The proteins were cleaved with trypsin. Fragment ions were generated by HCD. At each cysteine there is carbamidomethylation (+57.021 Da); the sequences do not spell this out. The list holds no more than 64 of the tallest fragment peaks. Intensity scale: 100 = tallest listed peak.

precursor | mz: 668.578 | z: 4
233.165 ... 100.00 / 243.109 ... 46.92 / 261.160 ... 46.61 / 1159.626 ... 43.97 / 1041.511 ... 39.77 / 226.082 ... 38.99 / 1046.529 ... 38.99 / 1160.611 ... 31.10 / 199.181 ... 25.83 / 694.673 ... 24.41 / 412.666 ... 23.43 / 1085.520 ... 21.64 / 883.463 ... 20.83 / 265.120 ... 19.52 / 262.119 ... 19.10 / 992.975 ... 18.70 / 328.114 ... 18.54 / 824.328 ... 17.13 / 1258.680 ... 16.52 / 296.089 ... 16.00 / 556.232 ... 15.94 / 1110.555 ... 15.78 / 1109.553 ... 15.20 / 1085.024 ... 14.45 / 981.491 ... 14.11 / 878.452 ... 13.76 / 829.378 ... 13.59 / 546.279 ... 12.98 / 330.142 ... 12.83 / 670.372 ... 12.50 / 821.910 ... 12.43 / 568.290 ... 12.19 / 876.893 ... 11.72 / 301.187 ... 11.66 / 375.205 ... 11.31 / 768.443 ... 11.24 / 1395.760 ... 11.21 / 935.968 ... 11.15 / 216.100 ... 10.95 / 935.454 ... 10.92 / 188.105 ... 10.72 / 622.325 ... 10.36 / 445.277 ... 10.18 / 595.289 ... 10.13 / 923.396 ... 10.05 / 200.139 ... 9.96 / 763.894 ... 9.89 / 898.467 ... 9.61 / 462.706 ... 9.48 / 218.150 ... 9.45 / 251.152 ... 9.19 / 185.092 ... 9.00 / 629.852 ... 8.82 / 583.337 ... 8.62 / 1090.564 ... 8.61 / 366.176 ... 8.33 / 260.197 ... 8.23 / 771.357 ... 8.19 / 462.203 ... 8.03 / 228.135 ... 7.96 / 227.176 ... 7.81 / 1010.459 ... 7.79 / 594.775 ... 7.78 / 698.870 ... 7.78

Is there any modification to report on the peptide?
None.

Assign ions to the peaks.
218.150 y2 +AK, 445.277 y4 +NI, 768.443 y7 +VSH, 883.463 y8 +D, 1046.529 y9 +Y, 1159.626 y10 +I, 1258.680 y11 +V, 629.852 y11²⁺, 1395.760 y12 +H, 763.894 y13²⁺ +M, 935.454 y16²⁺ +DLD, 992.975 y17²⁺ +D, 1041.511 y18²⁺ +P, 694.673 y18³⁺, 1085.024 y19²⁺ +S, 261.160 b2 +IF, 375.205 b3 +N, 200.139 y2-H2O, 233.165 a2, 185.092 internal-SP, 188.105 internal-QS-CO, 216.100 internal-QS, 228.135 internal-NI, 243.109 internal-NQ, 262.119 internal-FN, 328.114 internal-PDD, 330.142 internal-NQS, 1085.520 y19²⁺ iso1

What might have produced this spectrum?
IFNQSPDDLDMHVIYDVSHNIAK
P(correct): 99%

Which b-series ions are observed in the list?
b2 and b3.